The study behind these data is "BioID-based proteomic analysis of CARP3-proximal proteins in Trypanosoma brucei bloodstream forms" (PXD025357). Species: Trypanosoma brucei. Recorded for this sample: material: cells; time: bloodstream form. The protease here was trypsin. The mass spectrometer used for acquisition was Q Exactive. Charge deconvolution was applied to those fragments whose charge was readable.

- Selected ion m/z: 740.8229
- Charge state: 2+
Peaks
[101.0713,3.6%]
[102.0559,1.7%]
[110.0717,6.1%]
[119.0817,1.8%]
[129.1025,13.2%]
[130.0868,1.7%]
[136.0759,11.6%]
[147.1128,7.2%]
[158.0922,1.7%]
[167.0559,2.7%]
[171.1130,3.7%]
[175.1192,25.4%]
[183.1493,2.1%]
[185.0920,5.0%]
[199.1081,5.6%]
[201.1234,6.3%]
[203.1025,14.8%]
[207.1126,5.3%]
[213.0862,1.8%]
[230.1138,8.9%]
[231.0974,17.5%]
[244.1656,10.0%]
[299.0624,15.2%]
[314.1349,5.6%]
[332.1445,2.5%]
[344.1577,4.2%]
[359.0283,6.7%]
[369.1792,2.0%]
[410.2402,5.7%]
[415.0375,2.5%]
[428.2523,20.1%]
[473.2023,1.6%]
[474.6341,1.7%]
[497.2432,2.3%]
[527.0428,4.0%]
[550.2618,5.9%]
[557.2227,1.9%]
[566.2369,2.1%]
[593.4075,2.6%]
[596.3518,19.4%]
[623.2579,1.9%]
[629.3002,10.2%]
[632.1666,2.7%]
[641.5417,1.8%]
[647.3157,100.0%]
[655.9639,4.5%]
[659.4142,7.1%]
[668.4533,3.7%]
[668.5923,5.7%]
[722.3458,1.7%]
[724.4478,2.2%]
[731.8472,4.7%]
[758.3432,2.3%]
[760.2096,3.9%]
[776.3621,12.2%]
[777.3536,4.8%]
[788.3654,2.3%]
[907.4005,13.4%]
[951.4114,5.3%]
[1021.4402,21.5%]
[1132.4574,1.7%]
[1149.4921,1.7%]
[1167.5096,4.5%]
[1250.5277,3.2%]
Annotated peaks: {"Imm-Q": 101.07, "Imm-E": 102.06, "Imm-Y": 136.08, "y1-NH3": 158.09, "y1": 175.12, "a2": 203.10, "b2-H2O": 213.09, "TQ internal": 230.11, "b2": 231.10, "b3-H2O": 314.13, "b3": 332.14, "TQN internal": 344.16, "ETQN internal": 473.20, "y4": 550.26, "b5-NH3": 557.22, "y5-H2O": 629.30, "y5": 647.32, "y6-H2O": 758.34, "y6": 776.36, "y7": 907.40, "y8": 1021.44, "y9": 1149.49}
Best hit: TETQNMEPPYDR (99%)
Chemical formula: C61H93N17O24S
Theoretical neutral mass: 1479.6300 Da
Error: +0.8 ppm
Share of listed intensity explained: 55%
Backbone bonds with an ion: 8 of 11
Order taken from the database: T1-E2, P9-D11